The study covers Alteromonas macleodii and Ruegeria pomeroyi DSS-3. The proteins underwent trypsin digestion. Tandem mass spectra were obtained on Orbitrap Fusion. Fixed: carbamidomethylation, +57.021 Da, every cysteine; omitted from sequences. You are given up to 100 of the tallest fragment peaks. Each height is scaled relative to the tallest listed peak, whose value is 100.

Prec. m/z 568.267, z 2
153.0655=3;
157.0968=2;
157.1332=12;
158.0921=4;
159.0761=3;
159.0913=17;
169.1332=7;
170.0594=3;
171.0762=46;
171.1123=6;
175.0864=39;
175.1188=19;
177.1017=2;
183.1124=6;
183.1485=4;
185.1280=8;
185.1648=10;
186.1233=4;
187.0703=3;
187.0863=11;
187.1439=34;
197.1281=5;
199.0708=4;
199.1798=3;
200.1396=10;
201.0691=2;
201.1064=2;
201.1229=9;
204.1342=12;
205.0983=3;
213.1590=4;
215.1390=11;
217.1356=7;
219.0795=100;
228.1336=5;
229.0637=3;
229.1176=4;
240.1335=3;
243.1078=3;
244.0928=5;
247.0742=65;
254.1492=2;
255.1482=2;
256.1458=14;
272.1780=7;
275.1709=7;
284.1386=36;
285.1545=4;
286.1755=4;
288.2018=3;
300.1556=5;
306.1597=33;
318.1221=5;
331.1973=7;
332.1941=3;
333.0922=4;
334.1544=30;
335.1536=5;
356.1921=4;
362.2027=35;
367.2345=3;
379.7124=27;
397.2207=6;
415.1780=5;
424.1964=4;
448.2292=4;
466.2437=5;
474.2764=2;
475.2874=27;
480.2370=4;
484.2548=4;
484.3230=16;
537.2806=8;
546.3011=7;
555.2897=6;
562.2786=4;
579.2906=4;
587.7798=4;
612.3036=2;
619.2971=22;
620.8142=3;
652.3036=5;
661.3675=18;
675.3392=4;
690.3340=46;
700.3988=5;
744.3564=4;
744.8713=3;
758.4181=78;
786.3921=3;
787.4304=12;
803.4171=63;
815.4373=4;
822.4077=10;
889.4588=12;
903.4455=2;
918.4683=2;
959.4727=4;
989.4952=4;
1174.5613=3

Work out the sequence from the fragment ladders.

The 2+ precursor at m/z 568.267 corresponds to a neutral mass of 1134.519 Da.

Starting from water plus a proton (19.018), the y series reads from the C-terminus:
y2 204.1342: +185.1164 = a gap (could be G + K, in either order)
y3 275.1709: +71.0367 = A
y4 362.2027: +87.0318 = S
y5 475.2874: +113.0847 = L/I
y6 661.3675: +186.0801 = W
y7 758.4181: +97.0506 = P
y8 889.4588: +131.0407 = M
How far from the last y ion to MH+? 246.07 = a gap (could be D + M, in either order)

From these steps alone: <gap 246.07>MPWLSA<gap 185.1164>. L stands for leucine or isoleucine, which have the same mass.

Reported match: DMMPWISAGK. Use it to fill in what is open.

Gap 246.07 -> DM (246.067)
Gap 185.1164 -> GK (185.116)
Its calculated mass is 1134.520 Da, and the precursor gives 1134.519.

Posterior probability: 99%
Matched peaks: [(159.09, "immonium W"), (186.12, "y2-H2O"), (204.13, "y2"), (219.08, "a2"), (229.06, "b2-H2O"), (247.07, "b2"), (275.17, "y3"), (362.20, "y4"), (379.71, "y7 2+"), (397.22, "PWI internal"), (415.18, "MPW internal"), (475.29, "y5"), (484.25, "PWIS internal"), (555.29, "PWISA internal"), (661.37, "y6"), (758.42, "y7"), (889.46, "y8")]
Likely also present: TIAIESGAHFEGSVQR (3+, m/z 567.96): y1 175.12, b2 215.14, b3 286.18, y5 546.30, y6 675.34, y7 822.41, y8 959.47, y11 1174.56